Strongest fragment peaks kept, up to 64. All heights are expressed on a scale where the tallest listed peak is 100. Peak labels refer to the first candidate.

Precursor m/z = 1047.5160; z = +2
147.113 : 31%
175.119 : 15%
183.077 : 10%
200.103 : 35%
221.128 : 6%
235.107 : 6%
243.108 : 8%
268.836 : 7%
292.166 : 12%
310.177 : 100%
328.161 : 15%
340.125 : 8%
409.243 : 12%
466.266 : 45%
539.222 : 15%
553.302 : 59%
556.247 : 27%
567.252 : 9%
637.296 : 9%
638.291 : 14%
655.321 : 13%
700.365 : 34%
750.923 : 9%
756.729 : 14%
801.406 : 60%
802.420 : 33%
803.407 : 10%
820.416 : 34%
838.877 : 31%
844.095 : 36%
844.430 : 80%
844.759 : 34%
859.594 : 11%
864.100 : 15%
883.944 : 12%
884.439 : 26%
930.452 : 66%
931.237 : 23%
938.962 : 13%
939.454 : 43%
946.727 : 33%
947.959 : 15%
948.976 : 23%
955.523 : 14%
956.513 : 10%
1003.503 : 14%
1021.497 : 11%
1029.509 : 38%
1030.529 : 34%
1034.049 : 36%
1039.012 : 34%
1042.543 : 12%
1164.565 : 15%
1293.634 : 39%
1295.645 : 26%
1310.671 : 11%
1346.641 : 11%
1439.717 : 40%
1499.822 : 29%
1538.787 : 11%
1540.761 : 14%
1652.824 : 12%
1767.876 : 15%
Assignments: {"147.11": "y(1) +K", "310.18": "y(2) +Y", "409.24": "y(3) +V", "466.27": "y(4) +G", "553.30": "y(5) +S", "700.37": "y(6) +F", "801.41": "y(7) +T", "930.45": "y(8) +E", "1029.51": "y(9) +V", "1310.67": "y(11) +H(+15.99)K", "1439.72": "y(12) +E", "1538.79": "y(13) +V", "1652.82": "y(14) +N", "883.94": "y(15)²⁺ +N", "947.96": "y(16)²⁺ +Q", "200.10": "b(2) +AQ", "328.16": "b(3) +Q", "556.25": "b(5) +NN", "655.32": "b(6) +V", "1164.57": "b(10)", "1293.63": "b(11) +E", "292.17": "y(2)-H2O", "938.96": "y(16)-H2O²⁺", "939.45": "y(16)-NH3²⁺", "1003.50": "y(17)-NH3²⁺", "183.08": "b(2)-NH3", "539.22": "b(5)-NH3", "637.30": "b(6)-H2O", "638.29": "b(6)-NH3", "1039.01": "prec-NH3²⁺", "235.11": "internal FS", "243.11": "internal QN"}
Peptide call: AQQNNVEH(+15.99)KVETFSGVYK (prob. 0.75) or something unlisted (prob. 0.25)
Precursor neutral mass: 2093.017 Da

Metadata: Taxonomy: Homo sapiens. Peptides were produced with trypsin as the protease. The measurements used Q Exactive HF as the mass spectrometer and HCD for fragmentation.